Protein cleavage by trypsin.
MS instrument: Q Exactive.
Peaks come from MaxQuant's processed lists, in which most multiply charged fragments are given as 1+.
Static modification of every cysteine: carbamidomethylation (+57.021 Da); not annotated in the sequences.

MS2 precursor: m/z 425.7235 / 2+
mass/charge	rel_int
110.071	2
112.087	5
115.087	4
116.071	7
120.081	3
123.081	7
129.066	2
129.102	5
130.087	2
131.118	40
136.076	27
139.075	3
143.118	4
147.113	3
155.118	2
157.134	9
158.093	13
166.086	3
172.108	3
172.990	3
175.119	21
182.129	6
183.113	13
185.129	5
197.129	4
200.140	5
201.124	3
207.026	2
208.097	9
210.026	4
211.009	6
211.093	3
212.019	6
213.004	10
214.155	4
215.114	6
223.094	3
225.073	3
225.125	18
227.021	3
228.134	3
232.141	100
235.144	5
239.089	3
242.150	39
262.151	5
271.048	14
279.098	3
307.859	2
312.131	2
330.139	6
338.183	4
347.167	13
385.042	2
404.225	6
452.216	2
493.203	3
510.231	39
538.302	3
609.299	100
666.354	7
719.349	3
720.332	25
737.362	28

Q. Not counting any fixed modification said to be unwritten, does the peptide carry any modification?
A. None to report.

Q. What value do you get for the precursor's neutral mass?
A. In daltons, 849.432, from (m/z − 1.00728) × 2.

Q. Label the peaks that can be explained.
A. 112.087 (imm R-NH3), 136.076 (imm Y), 158.093 (y1-NH3), 175.119 (y1), 200.140 (int QV-CO), 214.155 (a2), 215.114 (y2-NH3), 225.125 (b2-NH3), 228.134 (int QV), 232.141 (y2), 242.150 (b2), 279.098 (int YD), 330.139 (y3-NH3), 347.167 (y3), 493.203 (y4-NH3), 510.231 (y4), 609.299 (y5), 719.349 (y6-H2O), 720.332 (y6-NH3), 737.362 (y6)

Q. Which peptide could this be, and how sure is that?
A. IQVYDGR 0.99

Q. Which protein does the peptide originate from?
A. DNA-directed RNA polymerase subunit beta (rpoB, Q31N17), residues 927 to 933 (shared; other genes: 1).

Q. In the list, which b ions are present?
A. b2.

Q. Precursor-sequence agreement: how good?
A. Referenced to the computed m/z of 425.7245, the error is -2.4 ppm.

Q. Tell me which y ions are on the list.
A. y1, y2, y3, y4, y5 and y6.